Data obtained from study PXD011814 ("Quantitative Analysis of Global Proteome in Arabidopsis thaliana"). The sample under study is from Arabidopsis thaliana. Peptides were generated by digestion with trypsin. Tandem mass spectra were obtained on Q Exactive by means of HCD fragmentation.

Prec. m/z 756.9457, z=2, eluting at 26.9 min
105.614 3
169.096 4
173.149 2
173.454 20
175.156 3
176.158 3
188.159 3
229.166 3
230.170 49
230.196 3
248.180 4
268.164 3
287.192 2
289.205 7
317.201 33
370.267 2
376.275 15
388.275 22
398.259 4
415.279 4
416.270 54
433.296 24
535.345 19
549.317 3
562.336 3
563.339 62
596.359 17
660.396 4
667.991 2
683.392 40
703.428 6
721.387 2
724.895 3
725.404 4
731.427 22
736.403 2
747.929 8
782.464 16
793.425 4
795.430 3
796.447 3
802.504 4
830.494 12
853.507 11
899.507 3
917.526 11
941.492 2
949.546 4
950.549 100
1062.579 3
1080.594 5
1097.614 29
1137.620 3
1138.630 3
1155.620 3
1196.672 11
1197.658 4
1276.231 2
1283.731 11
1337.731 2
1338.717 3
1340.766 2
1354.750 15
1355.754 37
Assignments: y1 at 376.28, y2 at 433.30, y3 at 596.36, y4 at 683.39, y5 at 782.46, y7 at 950.55, y8 at 1097.61, y8^2 at 549.32, b1 at 317.20, b2 at 416.27, b3 at 563.34, b4 at 660.40, b5 at 731.43, b6 at 830.49, b7 at 917.53, b8 at 1080.59, b9 at 1137.62, b2-H2O at 398.26, b7-H2O at 899.51, b8-H2O at 1062.58, a1 at 289.21, a2 at 388.28, a3 at 535.35, a5 at 703.43, a6 at 802.50, internal PA at 169.10, internal PAV at 268.16, whole tag at 230.17, b9+i at 1138.63
Candidates:
#1 [+229.1629]-SVFPAVSYGK[+229.1629] [confident]
PTMs: a TMT 6/10/11-plex tag on the N-terminus and a TMT 6/10/11-plex tag on K10
Formula: C66[13C]8H115N13[15N]2O18
Calculated monoisotopic mass: 1511.8754 Da
Mass error: +1.0 ppm
Measured neutral mass: 1511.877 Da